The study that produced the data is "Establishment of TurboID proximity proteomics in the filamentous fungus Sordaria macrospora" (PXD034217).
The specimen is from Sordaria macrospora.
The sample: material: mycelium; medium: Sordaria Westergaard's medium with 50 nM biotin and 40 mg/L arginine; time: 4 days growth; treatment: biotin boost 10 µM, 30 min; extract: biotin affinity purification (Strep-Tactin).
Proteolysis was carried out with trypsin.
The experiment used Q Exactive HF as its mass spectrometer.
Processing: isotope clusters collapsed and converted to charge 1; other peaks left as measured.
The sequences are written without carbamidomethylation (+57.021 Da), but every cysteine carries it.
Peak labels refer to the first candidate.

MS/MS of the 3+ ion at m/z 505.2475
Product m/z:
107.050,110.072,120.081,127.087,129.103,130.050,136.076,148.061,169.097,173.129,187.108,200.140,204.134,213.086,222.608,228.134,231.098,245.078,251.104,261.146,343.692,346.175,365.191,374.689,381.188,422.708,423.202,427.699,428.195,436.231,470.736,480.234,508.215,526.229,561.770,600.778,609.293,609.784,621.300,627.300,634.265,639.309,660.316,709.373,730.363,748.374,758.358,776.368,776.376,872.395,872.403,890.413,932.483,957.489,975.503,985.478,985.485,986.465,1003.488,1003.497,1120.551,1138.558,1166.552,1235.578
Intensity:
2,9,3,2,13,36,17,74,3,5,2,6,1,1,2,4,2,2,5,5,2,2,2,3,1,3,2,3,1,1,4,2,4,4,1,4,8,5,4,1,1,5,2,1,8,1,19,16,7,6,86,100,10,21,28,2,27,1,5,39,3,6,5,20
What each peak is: 148.061 [y_1+], 261.146 [y_2+], 231.098 [b_2+], 526.229 [b_5+], 639.309 [b_6+], 776.368 [b_7+], 890.413 [b_8+], 1003.497 [b_9+], 1166.552 [b_10+], 627.300 [b_11++], 130.050 [y_1-H2O+], 213.086 [b_2-H2O+], 508.215 [b_5-H2O+], 621.300 [b_6-H2O+], 758.358 [b_7-H2O+], 872.403 [b_8-H2O+], 985.485 [b_9-H2O+], 986.465 [b_9-NH3+], 1235.578 [b_11-H2O+], 748.374 [a_7+], 975.503 [a_9+], 1138.558 [a_10+], 200.140 [internal NL-CO], 228.134 [internal NL], 251.104 [internal YS], 365.191 [internal LHN], 436.231 [internal ALHN], 110.072 [H immonium], 136.076 [Y immonium]
Possible sequences:
1) ETSHALHNLYSLE (almost certain, 99%)
Monoisotopic mass: 1512.7209 Da
Precursor mass error: -0.1 ppm
Matched intensity: 79%
Termini: one end was not made by the enzyme
Stretches of unproven order: E1-T2, S3-A5